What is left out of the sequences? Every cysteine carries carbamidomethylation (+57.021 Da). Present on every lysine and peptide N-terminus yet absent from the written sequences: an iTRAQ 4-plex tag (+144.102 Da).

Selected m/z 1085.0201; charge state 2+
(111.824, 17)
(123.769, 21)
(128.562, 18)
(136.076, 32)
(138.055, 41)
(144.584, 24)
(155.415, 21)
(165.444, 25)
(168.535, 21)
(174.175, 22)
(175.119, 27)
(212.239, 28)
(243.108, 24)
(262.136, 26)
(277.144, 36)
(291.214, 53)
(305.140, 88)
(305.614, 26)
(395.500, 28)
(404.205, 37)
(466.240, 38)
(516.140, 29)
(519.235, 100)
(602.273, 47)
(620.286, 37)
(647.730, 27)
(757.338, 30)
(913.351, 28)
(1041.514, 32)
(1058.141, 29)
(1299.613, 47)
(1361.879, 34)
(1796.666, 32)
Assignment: CVDTHIWNQYLEYQR (very strong)
Calculated mass: 2168.0231 Da | Precursor mass error: +1.2 ppm | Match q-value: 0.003 | Precursor neutral mass: 2168.026 Da | Residues the ladder does not order: W7-E12, Y13-Q14
Peaks accounted for: 136.08 = imm(Y), 175.12 = y1, 243.11 = internal NQ, 277.14 = a1, 305.14 = b1, 404.21 = b2, 466.24 = y3, 519.24 = b3, 602.27 = b4-H2O, 620.29 = b4, 757.34 = b5, 1299.61 = y9

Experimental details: Biological source: Mus musculus. Experimental condition: material: sperm; itraq mix: Cmtm4 knockout and wild type. Proteolysis: trypsin. The data come from Q Exactive.